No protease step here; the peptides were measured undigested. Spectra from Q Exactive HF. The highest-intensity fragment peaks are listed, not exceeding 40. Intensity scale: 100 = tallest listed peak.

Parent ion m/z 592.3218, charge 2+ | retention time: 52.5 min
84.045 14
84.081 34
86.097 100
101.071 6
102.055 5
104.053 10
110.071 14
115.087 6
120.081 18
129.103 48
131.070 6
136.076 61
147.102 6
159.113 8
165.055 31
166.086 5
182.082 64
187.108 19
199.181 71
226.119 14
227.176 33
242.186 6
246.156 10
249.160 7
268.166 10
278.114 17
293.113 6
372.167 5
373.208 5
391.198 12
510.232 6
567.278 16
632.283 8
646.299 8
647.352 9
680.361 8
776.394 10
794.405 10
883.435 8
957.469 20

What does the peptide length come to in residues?
It has 9 residues.

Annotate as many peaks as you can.
| m/z | ion |
|---|---|
| 84.05 | imm. E-H2O |
| 84.08 | imm. K-NH3 |
| 86.10 | imm. L/I |
| 101.07 | imm. Q |
| 102.06 | imm. E |
| 136.08 | imm. Y |
| 182.08 | y1 |
| 199.18 | a2 |
| 227.18 | b2 |
| 242.19 | int. IK |
| 278.11 | int. YN |
| 293.11 | y2-H2O |
| 391.20 | int. LYN |
| 567.28 | y4 |
| 680.36 | y5 |
| 776.39 | y6-H2O |
| 794.41 | y6 |
| 957.47 | y7 |

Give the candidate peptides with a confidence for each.
ILYNIKQEY - 99%